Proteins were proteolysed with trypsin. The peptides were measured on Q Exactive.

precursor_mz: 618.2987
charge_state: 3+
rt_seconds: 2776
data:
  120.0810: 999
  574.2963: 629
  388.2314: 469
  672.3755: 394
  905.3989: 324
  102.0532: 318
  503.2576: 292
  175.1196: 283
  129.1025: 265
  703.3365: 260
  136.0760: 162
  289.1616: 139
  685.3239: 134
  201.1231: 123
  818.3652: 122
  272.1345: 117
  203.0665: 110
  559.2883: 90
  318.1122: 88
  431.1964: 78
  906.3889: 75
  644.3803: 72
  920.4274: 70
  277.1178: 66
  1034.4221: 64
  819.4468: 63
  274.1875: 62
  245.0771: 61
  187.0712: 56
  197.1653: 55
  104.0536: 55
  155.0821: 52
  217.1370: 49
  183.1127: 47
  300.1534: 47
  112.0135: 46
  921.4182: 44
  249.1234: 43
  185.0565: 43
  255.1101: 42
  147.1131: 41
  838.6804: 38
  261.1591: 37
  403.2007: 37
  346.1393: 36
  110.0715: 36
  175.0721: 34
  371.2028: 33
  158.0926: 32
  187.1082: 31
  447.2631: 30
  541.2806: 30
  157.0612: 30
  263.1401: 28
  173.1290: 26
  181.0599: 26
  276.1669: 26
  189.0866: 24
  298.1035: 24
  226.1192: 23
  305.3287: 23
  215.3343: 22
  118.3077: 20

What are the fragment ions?
120.08: imm. F | 574.30: y5 | 388.23: y3 | 672.38: b6 | 905.40: y8 | 503.26: y4 | 175.12: y1 | 703.34: y6 | 289.16: y2 | 685.32: y6-H2O | 818.37: y7 | 272.13: y2-NH3 | 203.07: internal SD | 559.29: b5 | 318.11: internal GEM | 431.20: internal LGEM | 644.38: a6 | 277.12: internal FE | 819.45: b7 | 245.08: internal DE | 187.07: internal GE | 104.05: imm. M | 300.15: internal LGE | 249.12: internal FE-CO | 185.06: internal SD-H2O | 261.16: internal IF | 175.07: internal SD-CO | 371.20: y3-NH3 | 158.09: y1-NH3 | 541.28: b5-H2O

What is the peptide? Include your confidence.
KLGEMIFESDEADVNR, secure, 99%